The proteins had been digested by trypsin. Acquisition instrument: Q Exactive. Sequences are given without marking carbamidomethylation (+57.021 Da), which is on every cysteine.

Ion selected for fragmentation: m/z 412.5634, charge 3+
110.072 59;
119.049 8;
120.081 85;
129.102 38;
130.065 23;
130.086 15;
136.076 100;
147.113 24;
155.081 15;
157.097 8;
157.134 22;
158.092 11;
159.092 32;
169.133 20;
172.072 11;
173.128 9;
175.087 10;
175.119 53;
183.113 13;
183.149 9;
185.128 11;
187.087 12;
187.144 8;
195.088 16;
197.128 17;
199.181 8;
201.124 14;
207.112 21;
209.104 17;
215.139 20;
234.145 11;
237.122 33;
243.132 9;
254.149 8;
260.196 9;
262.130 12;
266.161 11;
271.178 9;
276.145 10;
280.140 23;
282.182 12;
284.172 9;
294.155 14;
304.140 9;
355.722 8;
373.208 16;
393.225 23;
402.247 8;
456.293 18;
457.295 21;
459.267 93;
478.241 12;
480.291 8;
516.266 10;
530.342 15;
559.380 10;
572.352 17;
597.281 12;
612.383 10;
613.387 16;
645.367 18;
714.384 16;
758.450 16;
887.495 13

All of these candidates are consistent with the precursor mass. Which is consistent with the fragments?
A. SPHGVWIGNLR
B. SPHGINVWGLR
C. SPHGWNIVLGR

The peptide is SPHGVWIGNLR (A).

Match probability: 0.90
Peak labels: 110.072 = immonium H; 157.097 = a2; 158.092 = y1-NH3; 159.092 = immonium W; 175.119 = y1; 271.178 = y2-NH3; 294.155 = a3; 304.140 = b3-H2O; 402.247 = y3; 459.267 = y4; 478.241 = b5; 572.352 = y5